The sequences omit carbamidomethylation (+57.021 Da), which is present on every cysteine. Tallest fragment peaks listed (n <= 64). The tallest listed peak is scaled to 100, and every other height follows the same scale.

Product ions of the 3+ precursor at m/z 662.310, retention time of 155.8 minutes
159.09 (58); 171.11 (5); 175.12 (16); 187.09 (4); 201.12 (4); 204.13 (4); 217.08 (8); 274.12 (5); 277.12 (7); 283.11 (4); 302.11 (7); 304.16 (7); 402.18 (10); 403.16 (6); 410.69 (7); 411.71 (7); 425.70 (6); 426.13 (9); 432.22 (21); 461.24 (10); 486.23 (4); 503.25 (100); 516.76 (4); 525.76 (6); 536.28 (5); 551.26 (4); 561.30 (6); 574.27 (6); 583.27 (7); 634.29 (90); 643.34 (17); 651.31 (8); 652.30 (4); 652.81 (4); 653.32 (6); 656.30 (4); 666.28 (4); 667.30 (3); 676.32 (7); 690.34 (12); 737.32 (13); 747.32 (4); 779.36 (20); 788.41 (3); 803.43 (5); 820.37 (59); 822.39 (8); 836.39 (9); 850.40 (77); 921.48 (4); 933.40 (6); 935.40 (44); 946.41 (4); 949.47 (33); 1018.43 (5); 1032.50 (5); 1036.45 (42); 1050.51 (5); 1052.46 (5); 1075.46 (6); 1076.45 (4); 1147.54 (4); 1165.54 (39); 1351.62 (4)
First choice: IGEVHDGAAVTDWMAQER
Assignment confidence: very strong, 99%
Modified residues: none
Chemical formula: C84H129N25O29S
Calculated monoisotopic mass: 1983.9109 Da
Cleavages seen: 13 of 17
Measured neutral mass: 1983.908 Da
Identified fragments:
159.09  immonium W
171.11  b2
175.12  y1
201.12  int(VT)
217.08  int(TD)
274.12  int(DW-CO)
302.11  int(DW)
304.16  y2
402.18  y6-NH3^2
403.16  int(TDW)
410.69  y6^2
425.70  b9^2
432.22  y3
486.23  y4-NH3
503.25  y4
516.76  b11-H2O^2
525.76  b11^2
536.28  b5
574.27  b12-H2O^2
583.27  b12^2
634.29  y5
651.31  b6
656.30  parent-H2O^3
676.32  b13^2
779.36  b8
820.37  y6
850.40  b9
921.48  a10
935.40  y7
949.47  b10
1018.43  y8-H2O
1032.50  b11-H2O
1036.45  y8
1050.51  b11
1147.54  b12-H2O
1165.54  b12
1351.62  b13

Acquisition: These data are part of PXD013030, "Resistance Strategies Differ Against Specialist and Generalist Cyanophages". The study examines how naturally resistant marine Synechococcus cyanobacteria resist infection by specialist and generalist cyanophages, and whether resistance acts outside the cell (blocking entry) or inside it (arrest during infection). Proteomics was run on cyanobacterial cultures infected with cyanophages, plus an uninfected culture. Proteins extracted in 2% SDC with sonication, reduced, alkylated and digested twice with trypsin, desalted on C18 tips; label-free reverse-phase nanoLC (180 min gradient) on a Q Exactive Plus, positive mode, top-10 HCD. The sample: organism: Synechococcus; treatment: cyanophage infection. Proteolytic enzyme: trypsin. Fragmentation used: HCD.